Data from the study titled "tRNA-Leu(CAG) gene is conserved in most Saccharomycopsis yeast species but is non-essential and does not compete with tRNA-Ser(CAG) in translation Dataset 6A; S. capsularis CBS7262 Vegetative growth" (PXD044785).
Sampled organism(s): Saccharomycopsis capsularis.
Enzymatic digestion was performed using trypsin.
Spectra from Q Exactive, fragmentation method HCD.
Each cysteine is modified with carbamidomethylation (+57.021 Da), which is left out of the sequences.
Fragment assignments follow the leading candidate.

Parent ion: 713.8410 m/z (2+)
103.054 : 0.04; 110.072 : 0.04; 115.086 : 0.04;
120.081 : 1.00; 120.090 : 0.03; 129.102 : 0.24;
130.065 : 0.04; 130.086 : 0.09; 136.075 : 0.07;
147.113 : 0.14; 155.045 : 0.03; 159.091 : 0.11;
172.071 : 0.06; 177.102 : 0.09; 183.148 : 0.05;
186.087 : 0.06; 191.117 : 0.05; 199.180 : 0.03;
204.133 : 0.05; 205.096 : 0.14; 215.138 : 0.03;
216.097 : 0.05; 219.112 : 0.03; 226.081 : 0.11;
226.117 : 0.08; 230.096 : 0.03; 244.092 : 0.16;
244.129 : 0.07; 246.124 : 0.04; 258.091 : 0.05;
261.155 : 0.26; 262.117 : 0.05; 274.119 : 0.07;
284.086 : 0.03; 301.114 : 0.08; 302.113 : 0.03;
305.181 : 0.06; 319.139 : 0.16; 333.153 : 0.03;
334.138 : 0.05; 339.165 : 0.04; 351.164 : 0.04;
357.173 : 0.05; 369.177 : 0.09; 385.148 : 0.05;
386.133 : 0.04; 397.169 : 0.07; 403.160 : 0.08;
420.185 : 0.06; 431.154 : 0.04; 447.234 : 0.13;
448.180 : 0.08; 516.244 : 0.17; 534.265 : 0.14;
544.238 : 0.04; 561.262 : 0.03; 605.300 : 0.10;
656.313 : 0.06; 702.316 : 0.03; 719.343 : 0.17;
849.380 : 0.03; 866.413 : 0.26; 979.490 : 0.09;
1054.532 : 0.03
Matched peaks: 120.081 = immonium F, 261.155 = y2, 866.413 = y7, 129.102 = y1-H2O, 719.343 = y6, 319.139 = b3, 244.092 = int NE, 205.096 = b2, 147.113 = y1, 534.265 = y4, 447.234 = y3, 159.091 = immonium W, 226.081 = int NE-H2O, 605.300 = y5, 177.102 = a2, 130.086 = y1-NH3, 979.490 = y8, 301.114 = int GNE, 448.180 = b4, 274.119 = int SW, 244.129 = y2-NH3, 172.071 = int GN, 420.185 = a4, 186.087 = int NA, 216.097 = int NE-CO, 357.173 = int NEI, 262.117 = int FN, 339.165 = int NEI-H2O, 431.154 = b4-NH3, 544.238 = b5-NH3, 246.124 = int SW-CO, 302.113 = b3-NH3, 849.380 = y7-NH3, 561.262 = b5, 333.153 = int FNA, 702.316 = y6-NH3
First choice: FGNEIFNASWNK, 0.99
Calculated monoisotopic mass: 1425.6677 Da | Precursor error: -0.2 ppm | Backbone bonds with an ion: 10 of 11 | Source protein: Glucose-6-phosphate 1-dehydrogenase (DASC09_029560, A0AAV5QLX3) | Residues the ladder does not order: F1-G2